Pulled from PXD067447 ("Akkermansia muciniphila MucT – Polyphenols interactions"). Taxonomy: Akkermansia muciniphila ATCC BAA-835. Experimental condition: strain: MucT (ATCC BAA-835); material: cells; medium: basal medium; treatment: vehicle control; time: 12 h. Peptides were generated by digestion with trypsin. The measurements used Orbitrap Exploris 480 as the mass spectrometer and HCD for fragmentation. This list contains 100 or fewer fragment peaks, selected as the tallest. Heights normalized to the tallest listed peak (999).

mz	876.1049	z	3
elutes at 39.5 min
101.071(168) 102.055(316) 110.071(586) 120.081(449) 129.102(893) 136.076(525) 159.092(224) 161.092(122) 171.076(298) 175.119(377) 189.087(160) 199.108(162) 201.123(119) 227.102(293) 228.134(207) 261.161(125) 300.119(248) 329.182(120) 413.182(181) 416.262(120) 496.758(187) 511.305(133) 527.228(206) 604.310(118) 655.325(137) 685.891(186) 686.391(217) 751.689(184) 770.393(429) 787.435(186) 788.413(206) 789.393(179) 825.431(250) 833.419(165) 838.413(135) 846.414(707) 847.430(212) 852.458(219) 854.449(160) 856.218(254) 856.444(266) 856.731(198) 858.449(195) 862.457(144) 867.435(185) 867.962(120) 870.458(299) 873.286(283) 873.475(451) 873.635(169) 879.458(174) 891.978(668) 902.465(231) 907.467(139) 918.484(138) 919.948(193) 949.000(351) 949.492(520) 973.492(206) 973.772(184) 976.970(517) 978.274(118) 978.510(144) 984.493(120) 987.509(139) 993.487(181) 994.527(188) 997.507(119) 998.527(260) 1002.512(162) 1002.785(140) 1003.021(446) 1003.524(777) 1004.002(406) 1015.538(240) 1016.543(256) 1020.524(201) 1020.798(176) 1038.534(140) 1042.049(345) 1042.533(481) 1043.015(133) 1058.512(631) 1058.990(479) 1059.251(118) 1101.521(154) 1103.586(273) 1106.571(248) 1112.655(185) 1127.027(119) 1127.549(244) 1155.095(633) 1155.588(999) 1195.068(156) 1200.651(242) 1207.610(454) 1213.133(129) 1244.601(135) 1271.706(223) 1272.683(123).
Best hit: TSEPEWNPEWVAGKLDTAAQLQR (prob. 99%)
PTMs: none | Chemical formula: C116H176N32O38 | Precursor mass error: +4.0 ppm | Matched intensity: 31% | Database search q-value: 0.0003 | Protein match: DUF4398 domain-containing protein (Amuc_1904, B2UNK2) | Protein positions: 66-88 | Neutral mass: 2625.293 Da | Order not shown by the fragments: T1-S2, P8-W10, G13-K14, A18-Q20, L21-Q22
Marked peaks: 1155.588 (y20^2+ M+1), 891.978 (y16^2+), 1155.095 (y20^2+), 770.393 (y20^3+), 175.119 (y1), 949.000 (y17^2+), 1042.049 (y18^2+), 102.055 (imm. E), 171.076 (b2-H2O), 998.527 (y9-NH3), 1016.543 (y9 M+1), 1106.571 (y19^2+), 300.119 (b3-H2O), 1200.651 (y11), 1015.538 (y9), 902.465 (y8), 159.092 (imm. W), 1271.706 (y12), 686.391 (y6), 228.134 (int(VAG)), 527.228 (int(PEWN)), 685.891 (y13^2+), 787.435 (y7), 413.182 (int(PEW)), 101.071 (imm. Q), 189.087 (b2), 161.092 (a2), 416.262 (y3)